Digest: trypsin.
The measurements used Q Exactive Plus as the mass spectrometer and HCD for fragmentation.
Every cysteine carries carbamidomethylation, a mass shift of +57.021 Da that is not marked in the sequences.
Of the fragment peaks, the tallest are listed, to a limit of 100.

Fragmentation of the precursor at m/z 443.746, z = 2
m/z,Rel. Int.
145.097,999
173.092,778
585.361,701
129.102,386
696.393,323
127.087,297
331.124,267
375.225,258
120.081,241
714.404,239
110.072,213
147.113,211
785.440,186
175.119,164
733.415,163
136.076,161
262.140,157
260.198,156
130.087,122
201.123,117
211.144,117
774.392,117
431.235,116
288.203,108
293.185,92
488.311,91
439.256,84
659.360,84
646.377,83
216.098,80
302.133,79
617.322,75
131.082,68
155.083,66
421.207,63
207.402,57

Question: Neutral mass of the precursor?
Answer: Using (m/z − 1.00728) × 2, the mass is 885.477 Da.

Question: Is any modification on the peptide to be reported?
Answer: Modifications to report: none.

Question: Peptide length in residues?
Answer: A total of 8 residues.

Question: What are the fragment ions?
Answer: {"y1-18": 129.102, "y1-17": 130.087, "a2": 145.097, "y1": 147.113, "b2-18": 155.083, "b2": 173.092, "internal PL": 211.144, "y2": 262.140, "y5^2": 293.185, "b3": 302.133, "y3": 375.225, "internal PLLD": 439.256, "y4": 488.311, "y5": 585.361, "y6-18": 696.393, "y6": 714.404, "y7": 785.440}

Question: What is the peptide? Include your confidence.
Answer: TAEPLLDK [0.99]

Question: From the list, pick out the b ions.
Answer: b2 and b3.